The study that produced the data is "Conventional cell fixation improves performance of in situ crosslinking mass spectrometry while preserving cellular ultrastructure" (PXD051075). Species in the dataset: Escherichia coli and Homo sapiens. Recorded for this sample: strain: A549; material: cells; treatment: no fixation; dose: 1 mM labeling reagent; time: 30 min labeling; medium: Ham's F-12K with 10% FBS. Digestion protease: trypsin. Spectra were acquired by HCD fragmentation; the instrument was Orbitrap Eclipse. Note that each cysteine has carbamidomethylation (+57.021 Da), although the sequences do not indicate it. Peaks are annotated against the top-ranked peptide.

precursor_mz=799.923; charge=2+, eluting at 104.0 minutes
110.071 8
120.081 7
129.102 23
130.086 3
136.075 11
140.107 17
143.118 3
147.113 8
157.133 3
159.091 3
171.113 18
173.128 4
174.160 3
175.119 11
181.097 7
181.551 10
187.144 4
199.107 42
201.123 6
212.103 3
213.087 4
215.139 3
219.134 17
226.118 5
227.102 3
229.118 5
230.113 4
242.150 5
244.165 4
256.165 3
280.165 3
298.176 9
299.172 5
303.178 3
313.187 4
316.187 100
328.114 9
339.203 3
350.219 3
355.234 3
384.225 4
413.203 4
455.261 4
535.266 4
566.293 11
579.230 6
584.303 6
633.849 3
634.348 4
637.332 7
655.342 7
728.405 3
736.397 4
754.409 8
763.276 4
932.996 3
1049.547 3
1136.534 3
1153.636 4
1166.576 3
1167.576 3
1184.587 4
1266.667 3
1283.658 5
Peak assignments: 219.134 -> y2 +TV, 316.187 -> y3 +P, 584.303 -> b5, 655.342 -> b6 +A, 754.409 -> b7 +V, 1184.587 -> b12, 1283.658 -> b13 +V, 201.123 -> y2-H2O, 298.176 -> y3-H2O, 566.293 -> b5-H2O, 637.332 -> b6-H2O, 736.397 -> b7-H2O, 1166.576 -> b12-H2O, 212.103 -> ATG-H2O internal, 230.113 -> ATG internal, 355.234 -> K[+56.0262]AV internal, 384.225 -> AQK[+56.0262] internal, 455.261 -> AAQK[+56.0262] internal, 1167.576 -> b12-H2O 13C
ID: EAAQK[+56.0262]AVNSATGVPTV
Confidence: 40%